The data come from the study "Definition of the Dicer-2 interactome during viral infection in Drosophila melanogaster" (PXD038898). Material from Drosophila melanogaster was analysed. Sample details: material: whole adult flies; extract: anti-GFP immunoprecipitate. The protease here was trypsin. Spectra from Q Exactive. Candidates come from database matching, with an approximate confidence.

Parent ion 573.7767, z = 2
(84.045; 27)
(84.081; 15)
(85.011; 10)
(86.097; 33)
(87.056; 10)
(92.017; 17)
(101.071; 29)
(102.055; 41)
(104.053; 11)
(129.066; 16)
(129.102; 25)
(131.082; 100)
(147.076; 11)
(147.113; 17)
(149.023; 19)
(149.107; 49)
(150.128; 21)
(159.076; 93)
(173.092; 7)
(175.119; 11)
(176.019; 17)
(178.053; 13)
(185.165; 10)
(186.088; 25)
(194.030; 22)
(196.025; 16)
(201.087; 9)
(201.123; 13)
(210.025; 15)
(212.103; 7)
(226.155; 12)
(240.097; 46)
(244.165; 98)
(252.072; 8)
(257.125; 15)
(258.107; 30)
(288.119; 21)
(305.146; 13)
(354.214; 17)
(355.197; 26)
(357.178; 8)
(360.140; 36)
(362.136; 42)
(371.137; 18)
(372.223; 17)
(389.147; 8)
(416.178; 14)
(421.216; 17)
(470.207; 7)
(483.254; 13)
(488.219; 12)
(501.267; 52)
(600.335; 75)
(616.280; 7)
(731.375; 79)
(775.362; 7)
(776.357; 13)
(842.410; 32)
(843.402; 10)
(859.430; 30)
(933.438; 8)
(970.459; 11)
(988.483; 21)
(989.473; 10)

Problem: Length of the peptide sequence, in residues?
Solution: Residues: 10.

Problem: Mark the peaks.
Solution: 147.11 (y1 +K) | 244.17 (y2 +P) | 372.22 (y3 +Q) | 501.27 (y4 +E) | 600.34 (y5 +V) | 731.38 (y6 +M) | 859.43 (y7 +Q) | 988.48 (y8 +E) | 159.08 (b2 +SA) | 288.12 (b3 +E) | 416.18 (b4 +Q) | 129.10 (y1-H2O) | 226.16 (y2-H2O) | 354.21 (y3-H2O) | 355.20 (y3-NH3) | 483.25 (y4-H2O) | 842.41 (y7-NH3) | 421.22 (y7-H2O++) | 970.46 (y8-H2O) | 131.08 (a2) | 173.09 (int AE-CO) | 201.09 (int AE) | 240.10 (int EQ-H2O) | 258.11 (int EQ) | 357.18 (int VEQ) | 371.14 (int EQM-H2O) | 389.15 (int EQM) | 488.22 (int EQMV) | 84.05 (immonium E-H2O) | 84.08 (immonium K-NH3) | 101.07 (immonium Q) | 102.06 (immonium E) | 104.05 (immonium M)

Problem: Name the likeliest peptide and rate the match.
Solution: SAEQMVEQPK (confidence 99%)